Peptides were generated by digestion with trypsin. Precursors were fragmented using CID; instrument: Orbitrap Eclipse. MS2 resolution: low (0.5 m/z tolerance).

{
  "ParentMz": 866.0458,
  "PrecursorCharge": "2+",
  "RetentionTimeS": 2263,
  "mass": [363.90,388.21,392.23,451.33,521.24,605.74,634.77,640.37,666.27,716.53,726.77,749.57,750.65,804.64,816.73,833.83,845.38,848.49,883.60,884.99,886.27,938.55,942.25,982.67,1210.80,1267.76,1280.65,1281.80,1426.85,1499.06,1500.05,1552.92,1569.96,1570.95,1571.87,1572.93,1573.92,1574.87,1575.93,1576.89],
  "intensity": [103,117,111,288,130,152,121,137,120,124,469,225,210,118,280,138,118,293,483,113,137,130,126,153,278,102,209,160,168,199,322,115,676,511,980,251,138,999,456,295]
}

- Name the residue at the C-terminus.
  Residue: lysine (K).

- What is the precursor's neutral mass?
  The calculation (m/z − 1.00728) × 2 returns 1730.077 Da.

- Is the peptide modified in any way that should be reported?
  Modified: yes (a TMTpro tag on the N-terminus, a TMTpro tag on K6 and a TMTpro tag on K7).

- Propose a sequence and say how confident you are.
  [+304.2071]-SEVEVK[+304.2071]K[+304.2071] [0.99]

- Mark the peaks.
  * 392.23 = b1
* 451.33 = y1
* 521.24 = b2
* 848.49 = b5
* 883.60 = y2
* 982.67 = y3
* 1210.80 = y5
* 1280.65 = b6
* 1281.80 = b6 13C

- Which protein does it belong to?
  Betaine--homocysteine S-methyltransferase 1 (Bhmt, O35490), residues 133 to 139; it is shared, with other genes numbering 1.

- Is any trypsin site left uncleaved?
  The number of missed sites is 1: after K6.

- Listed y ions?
  y1, y2, y3 and y5.